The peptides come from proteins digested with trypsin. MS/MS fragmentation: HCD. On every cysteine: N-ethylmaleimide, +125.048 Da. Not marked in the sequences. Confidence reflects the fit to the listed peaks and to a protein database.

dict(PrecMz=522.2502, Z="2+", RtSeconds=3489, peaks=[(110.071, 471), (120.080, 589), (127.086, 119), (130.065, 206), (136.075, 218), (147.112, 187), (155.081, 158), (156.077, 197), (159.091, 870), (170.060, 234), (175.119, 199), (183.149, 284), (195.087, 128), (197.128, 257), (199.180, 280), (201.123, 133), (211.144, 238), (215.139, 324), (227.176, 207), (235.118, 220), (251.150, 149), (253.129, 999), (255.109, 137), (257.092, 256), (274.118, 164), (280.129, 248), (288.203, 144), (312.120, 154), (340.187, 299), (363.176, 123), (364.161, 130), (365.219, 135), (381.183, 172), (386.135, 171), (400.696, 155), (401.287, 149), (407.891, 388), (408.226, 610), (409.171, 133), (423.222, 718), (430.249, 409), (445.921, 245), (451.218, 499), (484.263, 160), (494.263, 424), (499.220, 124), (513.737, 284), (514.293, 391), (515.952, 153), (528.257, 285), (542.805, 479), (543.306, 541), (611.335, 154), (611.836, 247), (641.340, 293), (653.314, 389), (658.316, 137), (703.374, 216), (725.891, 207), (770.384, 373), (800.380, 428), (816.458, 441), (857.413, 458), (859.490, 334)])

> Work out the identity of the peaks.
y1 = 156.077, y2 = 253.129, y4 = 528.257, y5 = 641.340, y6 = 770.384, y7 = 857.413, b2 = 274.118, y2-H2O = 235.118, y3-H2O = 363.176, y3-NH3 = 364.161, precursor-NH3++ = 513.737, imm(H) = 110.071, imm(F) = 120.080, imm(W) = 159.091

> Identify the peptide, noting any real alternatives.
WSELFQPH [high]

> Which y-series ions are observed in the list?
y1, y2, y4, y5, y6 and y7.

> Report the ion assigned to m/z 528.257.
m/z 528.257: y4, the last 4 residues (FQPH), charge 1+.